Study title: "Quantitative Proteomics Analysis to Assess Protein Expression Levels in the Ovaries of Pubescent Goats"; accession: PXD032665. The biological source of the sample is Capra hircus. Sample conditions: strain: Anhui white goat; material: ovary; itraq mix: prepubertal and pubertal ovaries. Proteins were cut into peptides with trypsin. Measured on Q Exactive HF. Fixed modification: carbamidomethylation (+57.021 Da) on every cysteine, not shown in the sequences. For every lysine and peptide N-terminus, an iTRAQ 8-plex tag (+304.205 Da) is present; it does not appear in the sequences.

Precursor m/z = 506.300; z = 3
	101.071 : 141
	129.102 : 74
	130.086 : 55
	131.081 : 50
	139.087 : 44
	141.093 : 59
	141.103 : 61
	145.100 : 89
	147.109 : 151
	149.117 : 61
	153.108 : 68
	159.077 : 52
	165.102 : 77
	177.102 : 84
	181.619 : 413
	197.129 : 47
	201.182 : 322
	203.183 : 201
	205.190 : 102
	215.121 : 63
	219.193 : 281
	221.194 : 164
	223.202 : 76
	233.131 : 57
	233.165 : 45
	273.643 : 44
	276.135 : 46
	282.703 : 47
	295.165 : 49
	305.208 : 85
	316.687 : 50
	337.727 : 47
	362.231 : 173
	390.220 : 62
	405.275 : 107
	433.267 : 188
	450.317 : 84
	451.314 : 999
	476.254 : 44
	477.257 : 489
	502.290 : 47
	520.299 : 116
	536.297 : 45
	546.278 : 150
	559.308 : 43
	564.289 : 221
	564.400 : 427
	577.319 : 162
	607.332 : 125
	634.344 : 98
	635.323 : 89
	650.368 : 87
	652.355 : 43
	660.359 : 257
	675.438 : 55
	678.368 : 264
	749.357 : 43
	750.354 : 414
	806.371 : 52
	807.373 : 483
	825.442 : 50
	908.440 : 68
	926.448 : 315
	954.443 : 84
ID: GASGTFQLK [0.99]
PTMs: only the fixed ones
Molecular formula: C54[13C]14H113N17[15N]2O19
Calculated monoisotopic mass: 1515.8871 Da
Cleavages seen: 8 of 8
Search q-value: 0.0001
Precursor neutral mass: 1515.878 Da
Residues the ladder does not order: none
Ion assignments: y1 451.314 | y2 564.400 | b5 678.368 | b5-H2O 660.359 | b2 433.267 | b1 362.231 | b4 577.319 | immonium Q 101.071 | b3 520.299 | a2 405.275 | cleaved tag 305.208 | y3-NH3 675.438 | b6 825.442 | y2++ 282.703 | b3-H2O 502.290 | b4-H2O 559.308